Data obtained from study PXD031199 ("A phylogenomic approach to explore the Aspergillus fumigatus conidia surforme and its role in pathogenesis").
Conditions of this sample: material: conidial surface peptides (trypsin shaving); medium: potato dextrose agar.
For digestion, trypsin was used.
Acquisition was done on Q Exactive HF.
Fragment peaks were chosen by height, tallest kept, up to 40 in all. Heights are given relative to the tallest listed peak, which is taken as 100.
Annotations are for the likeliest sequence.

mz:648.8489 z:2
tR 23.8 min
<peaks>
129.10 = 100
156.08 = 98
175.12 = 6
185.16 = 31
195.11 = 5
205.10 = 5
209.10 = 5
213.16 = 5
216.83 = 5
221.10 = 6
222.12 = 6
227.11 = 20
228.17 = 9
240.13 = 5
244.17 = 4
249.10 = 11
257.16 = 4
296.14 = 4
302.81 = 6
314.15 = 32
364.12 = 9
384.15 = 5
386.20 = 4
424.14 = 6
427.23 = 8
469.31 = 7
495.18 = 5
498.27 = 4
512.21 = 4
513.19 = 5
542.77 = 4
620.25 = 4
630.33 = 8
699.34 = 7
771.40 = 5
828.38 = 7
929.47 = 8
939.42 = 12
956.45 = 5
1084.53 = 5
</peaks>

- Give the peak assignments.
  - y1 +H, 156.08
- y2 +A, 227.11
- y3 +S, 314.15
- y4 +I, 427.23
- y5 +A, 498.27
- y7 +NS, 699.34
- y8 +E, 828.38
- y9 +Q, 956.45
- y10 +K, 1084.53
- y10^2, 542.77
- b2 +IV, 213.16
- b4 +KQ, 469.31
- y2-18, 209.10
- y3-18, 296.14
- y9-17, 939.42
- a2, 185.16
- internal VK, 228.17
- internal KQ, 257.16
- internal KQE, 386.20

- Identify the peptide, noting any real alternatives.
  IVKQENSAISAH (confident)

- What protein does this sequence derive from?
  DUF1750-domain-containing protein (ALT_0634, A0AAN4PBV4, Aspergillus lentulus), residues 842 to 853; number of other genes with the same peptide: 3.

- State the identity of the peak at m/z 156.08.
  At m/z 156.08 the ion is y1, which denotes the last residue (H), charge 1+.